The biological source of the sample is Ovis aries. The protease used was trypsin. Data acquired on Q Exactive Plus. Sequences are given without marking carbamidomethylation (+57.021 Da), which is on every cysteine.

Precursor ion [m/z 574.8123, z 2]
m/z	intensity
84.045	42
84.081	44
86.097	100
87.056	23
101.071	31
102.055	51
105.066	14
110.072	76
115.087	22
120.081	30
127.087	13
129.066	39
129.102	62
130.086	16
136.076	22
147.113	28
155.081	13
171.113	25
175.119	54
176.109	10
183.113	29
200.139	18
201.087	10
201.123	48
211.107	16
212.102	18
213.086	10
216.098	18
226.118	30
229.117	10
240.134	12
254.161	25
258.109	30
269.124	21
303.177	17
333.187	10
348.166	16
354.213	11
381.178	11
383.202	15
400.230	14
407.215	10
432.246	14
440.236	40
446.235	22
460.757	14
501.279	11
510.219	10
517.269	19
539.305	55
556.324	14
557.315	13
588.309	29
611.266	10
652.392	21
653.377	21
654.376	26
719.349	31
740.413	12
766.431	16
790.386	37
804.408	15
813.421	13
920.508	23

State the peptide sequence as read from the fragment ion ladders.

The neutral mass is 1147.610 Da for the 2+ precursor at m/z 574.8123.

y ladder, read from the C-terminal end, beginning with water plus a proton (19.018):
y1 175.119: +156.101 = R
y2 303.177: +128.058 = Q
y3 440.236: +137.059 = H
y4 539.305: +99.069 = V
y5 652.392: +113.087 = L/I
y6 766.431: +114.039 = N
y8 920.508: +154.077 = a gap, perhaps G + P
Difference between MH+ and the last y ion: 228.11 = a gap, perhaps D + L/I, or E + V, or M + P

Sequence with mass gaps: {228.11}{154.077}NLVHQR. L = Leu or Ile.

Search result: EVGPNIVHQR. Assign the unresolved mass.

The gap of 228.11 is EV, calculated 228.111.
The gap of 154.077 is GP, calculated 154.074.
Peptide mass: 1147.610 Da (calculated).

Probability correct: 99%
Assigned peaks: y(1) +R at 175.119, y(2) +Q at 303.177, y(3) +H at 440.236, y(4) +V at 539.305, y(5) +I at 652.392, y(6) +N at 766.431, y(7)^2+ +P at 432.246, y(8) +G at 920.508, y(8)^2+ at 460.757, b(2) +EV at 229.117, b(2)-H2O at 211.107, a(1) at 102.055, a(2) at 201.123, GPN internal at 269.124, imm E-H2O at 84.045, imm L/I at 86.097, imm N at 87.056, imm Q at 101.071, imm H at 110.072
Apparently also in the isolation window: TPPGEEVAEPQAAGGGQK (3+, m/z 574.95): y(1) at 147.113, y(5) at 446.235, y(6) at 517.269, y(7) at 588.309, b(6) at 611.266, y(9) at 813.421